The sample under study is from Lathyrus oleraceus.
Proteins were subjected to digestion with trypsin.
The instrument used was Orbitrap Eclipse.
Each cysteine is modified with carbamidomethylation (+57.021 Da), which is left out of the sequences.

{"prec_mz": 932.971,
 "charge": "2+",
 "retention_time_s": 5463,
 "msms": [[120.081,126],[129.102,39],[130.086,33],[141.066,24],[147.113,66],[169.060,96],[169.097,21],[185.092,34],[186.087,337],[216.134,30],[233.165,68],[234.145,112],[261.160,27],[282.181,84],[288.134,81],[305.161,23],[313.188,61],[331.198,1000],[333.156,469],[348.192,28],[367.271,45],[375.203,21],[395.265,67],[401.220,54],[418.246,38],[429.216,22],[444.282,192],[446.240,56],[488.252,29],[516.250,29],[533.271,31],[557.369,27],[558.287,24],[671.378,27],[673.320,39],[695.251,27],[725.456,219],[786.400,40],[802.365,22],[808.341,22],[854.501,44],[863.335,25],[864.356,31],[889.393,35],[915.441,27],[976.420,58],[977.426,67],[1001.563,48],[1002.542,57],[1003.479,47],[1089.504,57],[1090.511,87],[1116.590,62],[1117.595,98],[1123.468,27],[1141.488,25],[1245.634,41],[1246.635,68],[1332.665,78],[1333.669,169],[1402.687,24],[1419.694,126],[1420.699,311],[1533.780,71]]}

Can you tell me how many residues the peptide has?
Length: 17 residues.

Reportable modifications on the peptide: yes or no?
No, none.

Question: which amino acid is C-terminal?
It is lysine (K).

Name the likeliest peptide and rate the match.
ANFLSSEDFEPALIPSK
Estimated probability: 99%
Could also be: none close

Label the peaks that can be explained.
  331.20 y3
  333.16 b3
  186.09 b2
  725.46 y7
  444.28 y4
  120.08 immonium F
  1419.69 y13
  234.15 y2
  169.06 b2-NH3
  282.18 internal-PAL
  1332.67 y12
  233.17 internal-FL-CO
  395.27 internal-PALI
  147.11 y1
  1116.59 y10
  313.19 y3-H2O
  446.24 b4
  1001.56 y9
  854.50 y8
  1245.63 y11
  129.10 y1-H2O
  418.25 a4
  185.09 internal-PS
  130.09 y1-NH3
  533.27 b5
  216.13 y2-H2O
  516.25 b5-NH3
  348.19 internal-FLS
  1123.47 b10-NH3
  261.16 internal-FL
  557.37 y5
  305.16 a3
  429.22 b4-NH3
  169.10 internal-PA
  375.20 internal-NFL